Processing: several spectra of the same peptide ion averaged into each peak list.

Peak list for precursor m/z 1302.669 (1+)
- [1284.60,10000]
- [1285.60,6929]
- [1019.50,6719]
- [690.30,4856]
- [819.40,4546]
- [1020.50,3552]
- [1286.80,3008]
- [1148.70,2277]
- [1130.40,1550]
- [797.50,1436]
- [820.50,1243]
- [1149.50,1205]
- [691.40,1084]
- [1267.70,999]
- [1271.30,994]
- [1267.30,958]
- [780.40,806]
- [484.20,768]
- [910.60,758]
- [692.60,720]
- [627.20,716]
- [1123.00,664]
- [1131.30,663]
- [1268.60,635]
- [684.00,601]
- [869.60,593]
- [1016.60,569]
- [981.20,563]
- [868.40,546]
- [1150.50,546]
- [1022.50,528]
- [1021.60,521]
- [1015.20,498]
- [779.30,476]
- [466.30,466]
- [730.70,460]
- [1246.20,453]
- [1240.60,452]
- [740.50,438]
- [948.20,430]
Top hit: GPEAEEALIAFR
Assignment confidence: very high, 99%
Calculated mass: 1301.6616 Da
Matched intensity: 61%
Bond coverage: 5 of 11
Source protein: PEP-dependent dihydroxyacetone kinase, phosphoryl donor subunit DhaM (dhaM, P37349)
Location: 221-232
Species: Escherichia coli
Ions assigned:
- y6, 690.30
- y7, 819.40
- y9, 1019.50
- y10, 1148.70
- b8, 797.50
- y10-H2O, 1130.40
- b8-H2O, 779.30
- precursor-H2O, 1284.60
- y6 isotope, 691.40
- y7 isotope, 820.50
- y9 isotope, 1020.50
- y10-H2O isotope, 1131.30
- y10 isotope, 1149.50

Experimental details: The specimen is from Escherichia coli. The spectra were recorded with CID fragmentation. MS2 resolution: low (0.5 m/z tolerance).